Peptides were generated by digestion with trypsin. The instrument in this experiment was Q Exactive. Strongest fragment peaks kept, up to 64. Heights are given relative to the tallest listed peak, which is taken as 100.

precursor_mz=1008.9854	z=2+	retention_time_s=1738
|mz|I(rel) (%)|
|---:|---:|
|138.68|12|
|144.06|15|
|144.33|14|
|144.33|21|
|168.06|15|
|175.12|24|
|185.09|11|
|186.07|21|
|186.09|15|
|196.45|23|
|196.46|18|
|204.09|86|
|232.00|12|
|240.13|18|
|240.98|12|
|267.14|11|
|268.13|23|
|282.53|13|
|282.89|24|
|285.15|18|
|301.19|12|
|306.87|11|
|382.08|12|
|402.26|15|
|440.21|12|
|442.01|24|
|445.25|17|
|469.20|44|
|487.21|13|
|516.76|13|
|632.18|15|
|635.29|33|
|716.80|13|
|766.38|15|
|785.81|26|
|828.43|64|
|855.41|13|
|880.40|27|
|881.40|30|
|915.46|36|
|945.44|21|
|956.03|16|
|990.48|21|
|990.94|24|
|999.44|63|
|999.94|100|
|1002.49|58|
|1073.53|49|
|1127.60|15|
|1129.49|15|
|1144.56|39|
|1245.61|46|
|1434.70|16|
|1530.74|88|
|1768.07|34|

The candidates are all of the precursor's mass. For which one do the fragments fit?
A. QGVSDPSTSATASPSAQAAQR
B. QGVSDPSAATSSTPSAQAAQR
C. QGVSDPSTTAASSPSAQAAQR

C, namely QGVSDPSTTAASSPSAQAAQR. b and y ions that find a matching peak: 9 for A, 7 for B and 12 for C.

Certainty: near certain
Annotation: 175.12 [y1]; 186.09 [b2]; 267.14 [b3-H2O]; 268.13 [b3-NH3]; 285.15 [b3]; 445.25 [y4]; 469.20 [b5-H2O]; 487.21 [b5]; 828.43 [y8]; 915.46 [y9]; 1002.49 [y10]; 1073.53 [y11]; 1144.56 [y12]; 1245.61 [y13]; 1530.74 [y16]